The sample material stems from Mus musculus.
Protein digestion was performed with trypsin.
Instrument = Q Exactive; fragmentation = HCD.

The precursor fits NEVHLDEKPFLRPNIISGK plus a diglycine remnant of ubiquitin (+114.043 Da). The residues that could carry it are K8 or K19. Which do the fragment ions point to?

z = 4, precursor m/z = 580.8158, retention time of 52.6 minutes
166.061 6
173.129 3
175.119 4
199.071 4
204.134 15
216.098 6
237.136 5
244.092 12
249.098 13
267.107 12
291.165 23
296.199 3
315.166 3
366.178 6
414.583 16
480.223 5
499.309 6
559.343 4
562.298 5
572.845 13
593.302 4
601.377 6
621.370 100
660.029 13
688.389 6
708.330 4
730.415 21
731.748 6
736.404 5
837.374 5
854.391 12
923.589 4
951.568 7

Looking at y3 at 291.165, y11+++ at 414.583 and y11++ at 621.370, the match is with K8, not with K19. Site assignment: K8 (NEVHLDEK(+114.04)PFLRPNIISGK).

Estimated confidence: 0.99
Annotated peaks:
204.134,y2
291.165,y3
499.309,y9++
572.845,y10++
621.370,y11++
414.583,y11+++
660.029,y16+++
244.092,b2
480.223,b4
593.302,b5
708.330,b6
837.374,b7
216.098,a2
315.166,a3
237.136,int(VH)
366.178,int(EVH)